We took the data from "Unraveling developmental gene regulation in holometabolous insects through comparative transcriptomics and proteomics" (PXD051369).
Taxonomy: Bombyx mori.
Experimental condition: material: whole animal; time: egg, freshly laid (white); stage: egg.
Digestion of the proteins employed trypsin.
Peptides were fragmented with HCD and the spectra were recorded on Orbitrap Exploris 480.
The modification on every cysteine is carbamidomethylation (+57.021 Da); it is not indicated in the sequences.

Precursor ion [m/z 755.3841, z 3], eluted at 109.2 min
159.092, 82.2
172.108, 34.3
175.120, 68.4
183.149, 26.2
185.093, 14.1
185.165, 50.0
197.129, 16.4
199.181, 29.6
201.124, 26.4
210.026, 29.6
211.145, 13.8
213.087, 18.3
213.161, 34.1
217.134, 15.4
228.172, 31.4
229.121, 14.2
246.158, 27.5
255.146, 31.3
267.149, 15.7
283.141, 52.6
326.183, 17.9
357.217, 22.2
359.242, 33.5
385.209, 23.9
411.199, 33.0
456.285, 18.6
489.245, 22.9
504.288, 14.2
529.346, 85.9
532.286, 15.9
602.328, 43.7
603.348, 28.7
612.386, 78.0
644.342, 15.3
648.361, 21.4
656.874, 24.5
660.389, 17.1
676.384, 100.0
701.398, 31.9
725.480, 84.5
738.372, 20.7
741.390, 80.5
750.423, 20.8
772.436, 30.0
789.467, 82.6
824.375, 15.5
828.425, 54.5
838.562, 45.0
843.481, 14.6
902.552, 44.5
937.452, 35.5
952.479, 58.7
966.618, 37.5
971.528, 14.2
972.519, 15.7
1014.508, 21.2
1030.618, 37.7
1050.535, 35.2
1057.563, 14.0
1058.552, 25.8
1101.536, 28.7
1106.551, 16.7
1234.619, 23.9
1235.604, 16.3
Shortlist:
  NSLGHEWLLLSWSPDSAPVR (confidence 90%)
PTMs: none
Calculated mass: 2263.1386 Da
Precursor mass error: -3.6 ppm
Matched intensity: 20%
From protein: Twinfilin (101740059, A0A8R2AQZ4)
Residues: 77-96
Observed mass: 2263.130 Da
Order not shown by the fragments: N1-W7, D15-V19
Assignments:
159.092  imm W
741.390  y7
175.120  y1
828.425  y8
937.452  b8
1050.535  b9
1101.536  y10
1014.508  y9
824.375  b7
644.342  y6
Probably mixed in: VKEVFFSDPGQQLIM(ox)GIIAR (3+), giving b2 228.172, y2 246.158, b3 357.217, y3 359.242, b4 456.285, y5 529.346, b5 603.348, y6 676.384, b6 750.423, y7 789.467, y8 902.552, b8 952.479, y9 1030.618, b10 1106.551, b11 1234.619